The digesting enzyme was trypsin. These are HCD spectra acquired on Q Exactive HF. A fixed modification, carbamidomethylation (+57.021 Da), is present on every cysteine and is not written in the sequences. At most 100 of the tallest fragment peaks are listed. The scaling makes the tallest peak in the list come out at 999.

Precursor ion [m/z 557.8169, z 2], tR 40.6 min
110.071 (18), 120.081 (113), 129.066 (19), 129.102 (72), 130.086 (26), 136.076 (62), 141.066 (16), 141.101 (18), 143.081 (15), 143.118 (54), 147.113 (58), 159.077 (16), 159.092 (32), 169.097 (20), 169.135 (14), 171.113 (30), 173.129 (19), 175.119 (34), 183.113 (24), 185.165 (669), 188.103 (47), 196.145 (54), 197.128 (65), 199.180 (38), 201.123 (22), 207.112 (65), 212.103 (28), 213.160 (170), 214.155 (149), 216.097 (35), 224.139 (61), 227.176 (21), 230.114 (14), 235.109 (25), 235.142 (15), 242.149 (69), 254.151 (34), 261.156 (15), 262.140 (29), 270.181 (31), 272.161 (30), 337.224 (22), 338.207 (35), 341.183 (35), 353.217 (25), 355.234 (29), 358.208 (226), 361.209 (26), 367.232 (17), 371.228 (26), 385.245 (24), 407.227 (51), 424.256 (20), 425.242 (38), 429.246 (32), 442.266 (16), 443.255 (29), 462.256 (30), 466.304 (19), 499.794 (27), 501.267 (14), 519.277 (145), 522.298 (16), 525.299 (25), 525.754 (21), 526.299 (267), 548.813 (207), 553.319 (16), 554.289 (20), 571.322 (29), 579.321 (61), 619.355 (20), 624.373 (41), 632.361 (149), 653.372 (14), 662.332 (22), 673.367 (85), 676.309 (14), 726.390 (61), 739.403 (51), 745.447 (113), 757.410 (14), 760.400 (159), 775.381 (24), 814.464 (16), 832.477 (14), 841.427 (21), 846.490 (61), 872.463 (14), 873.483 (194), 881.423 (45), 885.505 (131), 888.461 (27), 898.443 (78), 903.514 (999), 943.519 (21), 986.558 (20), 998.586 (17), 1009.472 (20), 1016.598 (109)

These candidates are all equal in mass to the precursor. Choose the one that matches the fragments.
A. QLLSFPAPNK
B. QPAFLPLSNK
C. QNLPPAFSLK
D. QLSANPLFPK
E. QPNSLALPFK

The answer is A. The number of matched b and y ions is 12 for A, 3 for B, 2 for C, 5 for D and 2 for E.

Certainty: 99%
Marked peaks: 526.299 = y5 | 358.208 = y3 | 548.813 = precursor-H2O^2+ | 873.483 = y8 | 760.400 = y7 | 214.155 = a2 | 120.081 = imm F | 673.367 = y6 | 129.102 = y1-H2O | 242.149 = b2 | 224.139 = b2-H2O | 147.113 = y1 | 425.242 = b4-NH3 | 338.207 = b3-NH3 | 341.183 = y3-NH3 | 429.246 = y4 | 355.234 = b3 | 571.322 = b5-H2O | 130.086 = y1-NH3 | 337.224 = b3-H2O | 424.256 = b4-H2O | 986.558 = y9 | 442.266 = b4 | 261.156 = y2
Apparently also in the isolation window: VIGTLLGTVDK (2+, m/z 558.34): 213.160 = b2 | 262.140 = y2 | 270.181 = b3 | 361.209 = y3 | 371.228 = b4 | 462.256 = y4 | 519.277 = y5 | 632.361 = y6 | 745.447 = y7 | 846.490 = y8 | 903.514 = y9 | 1016.598 = y10